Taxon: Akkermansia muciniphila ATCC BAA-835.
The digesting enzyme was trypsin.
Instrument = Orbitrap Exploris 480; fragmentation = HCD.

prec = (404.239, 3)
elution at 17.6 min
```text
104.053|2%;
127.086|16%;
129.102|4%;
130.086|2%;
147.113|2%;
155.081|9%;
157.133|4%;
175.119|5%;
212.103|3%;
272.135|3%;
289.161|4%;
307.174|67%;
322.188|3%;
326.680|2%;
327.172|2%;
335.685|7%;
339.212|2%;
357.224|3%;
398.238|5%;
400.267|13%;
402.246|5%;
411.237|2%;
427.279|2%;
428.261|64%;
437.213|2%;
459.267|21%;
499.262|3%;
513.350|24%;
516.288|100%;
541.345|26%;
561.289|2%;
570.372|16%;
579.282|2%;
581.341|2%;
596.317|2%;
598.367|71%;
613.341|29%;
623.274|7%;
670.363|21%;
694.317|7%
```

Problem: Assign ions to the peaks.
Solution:
- 175.119: y1
- 289.161: y2
- 402.246: y3
- 459.267: y4
- 516.288: y5
- 613.341: y6
- 307.174: y6++
- 670.363: y7
- 335.685: y7++
- 357.224: b3
- 428.261: b4
- 541.345: b5
- 598.367: b6
- 272.135: y2-NH3
- 499.262: y5-NH3
- 596.317: y6-NH3
- 327.172: y7-NH3++
- 127.086: b2-NH3++
- 339.212: b3-H2O
- 411.237: b4-NH3
- 581.341: b6-NH3
- 400.267: a4
- 513.350: a5
- 570.372: a6
- 398.238: p-H2O+++
- 155.081: GP internal
- 212.103: GPG internal

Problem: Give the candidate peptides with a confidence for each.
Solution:
  RLSALGPGGLNR (almost certain)

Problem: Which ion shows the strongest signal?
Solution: m/z 516.288 is y5: the last 5 residues (GGLNR), charge 1+.

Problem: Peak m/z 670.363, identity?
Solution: The m/z 670.363 peak is y7, meaning the last 7 residues (GPGGLNR), charge 1+.

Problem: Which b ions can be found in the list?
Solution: b3, b4, b5 and b6.